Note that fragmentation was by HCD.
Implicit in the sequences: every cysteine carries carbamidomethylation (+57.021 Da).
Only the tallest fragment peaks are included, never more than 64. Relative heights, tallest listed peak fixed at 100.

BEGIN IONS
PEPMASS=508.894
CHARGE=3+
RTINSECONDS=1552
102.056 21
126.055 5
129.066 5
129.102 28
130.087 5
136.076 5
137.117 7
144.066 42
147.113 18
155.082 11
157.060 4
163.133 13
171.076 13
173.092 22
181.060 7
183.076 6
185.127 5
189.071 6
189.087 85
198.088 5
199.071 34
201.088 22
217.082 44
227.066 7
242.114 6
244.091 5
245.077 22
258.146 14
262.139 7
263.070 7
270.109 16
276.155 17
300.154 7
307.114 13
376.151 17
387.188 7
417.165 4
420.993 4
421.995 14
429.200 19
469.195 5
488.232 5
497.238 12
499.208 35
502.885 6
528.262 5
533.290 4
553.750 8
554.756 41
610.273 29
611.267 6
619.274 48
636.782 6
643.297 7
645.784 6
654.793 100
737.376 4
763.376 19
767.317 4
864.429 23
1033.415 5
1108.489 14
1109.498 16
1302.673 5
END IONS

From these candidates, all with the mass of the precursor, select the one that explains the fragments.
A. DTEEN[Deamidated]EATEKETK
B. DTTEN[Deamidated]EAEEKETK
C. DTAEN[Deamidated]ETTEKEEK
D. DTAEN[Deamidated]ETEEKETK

Pick C, DTAEN[Deamidated]ETTEKEEK. Matching the b and y ions to the spectrum gives 3 for A, 4 for B, 12 for C and 10 for D.

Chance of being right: 0.90
Assigned peaks: 147.113 = y1 +K, 276.155 = y2 +E, 533.290 = y4 +KE, 763.376 = y6 +TE, 864.429 = y7 +T, 497.238 = y8(2+) +E, 1108.489 = y9 +N[Deamidated], 554.756 = y9(2+), 619.274 = y10(2+) +E, 654.793 = y11(2+) +A, 217.082 = b2 +DT, 417.165 = b4 +AE, 129.102 = y1-H2O, 130.087 = y1-NH3, 258.146 = y2-H2O, 387.188 = y3-H2O, 488.232 = y8-H2O(2+), 610.273 = y10-H2O(2+), 645.784 = y11-H2O(2+), 199.071 = b2-H2O, 270.109 = b3-H2O, 189.087 = a2, 502.885 = precursor-H2O(3+), 155.082 = internal TA-H2O, 173.092 = internal TA, 183.076 = internal AE-H2O, 201.088 = internal AE, 227.066 = internal EN[Deamidated]-H2O, 245.077 = internal EN[Deamidated], 102.056 = E immonium, 1109.498 = y9 isotope